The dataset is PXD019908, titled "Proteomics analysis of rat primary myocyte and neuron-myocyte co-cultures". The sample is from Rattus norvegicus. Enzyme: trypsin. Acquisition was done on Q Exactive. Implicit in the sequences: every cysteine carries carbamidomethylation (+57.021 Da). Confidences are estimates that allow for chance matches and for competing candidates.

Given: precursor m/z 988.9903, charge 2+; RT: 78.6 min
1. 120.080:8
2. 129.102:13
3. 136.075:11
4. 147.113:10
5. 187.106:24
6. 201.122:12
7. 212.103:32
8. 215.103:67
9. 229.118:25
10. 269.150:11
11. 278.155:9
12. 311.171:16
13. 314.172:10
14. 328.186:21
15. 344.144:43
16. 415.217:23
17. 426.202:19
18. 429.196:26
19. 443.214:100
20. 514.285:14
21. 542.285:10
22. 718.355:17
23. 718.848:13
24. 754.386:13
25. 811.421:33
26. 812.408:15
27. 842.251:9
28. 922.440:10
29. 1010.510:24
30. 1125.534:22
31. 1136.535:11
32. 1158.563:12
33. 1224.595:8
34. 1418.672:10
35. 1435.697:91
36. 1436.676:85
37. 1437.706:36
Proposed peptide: VDIDVPNVDAQGPELHMK - 99%
Modifications: none; Formula: C85H137N23O29S; Monoisotopic mass: 1975.9673 Da; Precursor error: -0.6 ppm; Intensity explained: 73%; Protein: AHNAK nucleoprotein (Ahnak, A0ABK0LFP9); Protein positions: 889-906; Observed mass: 1975.966 Da
Identified fragments: 147.113 [y1] | 278.155 [y2] | 415.217 [y3] | 754.386 [y6] | 811.421 [y7] | 1010.510 [y9] | 1125.534 [y10] | 1224.595 [y11] | 1435.697 [y13] | 718.355 [y13++] | 215.103 [b2] | 328.186 [b3] | 443.214 [b4] | 542.285 [b5] | 129.102 [y1-H2O] | 922.440 [y8-NH3] | 1418.672 [y13-NH3] | 187.106 [a2] | 514.285 [a5] | 201.122 [internal-DI-CO] | 212.103 [internal-PN] | 229.118 [internal-DI] | 311.171 [internal-VPN] | 344.144 [internal-DID] | 426.202 [internal-DVPN]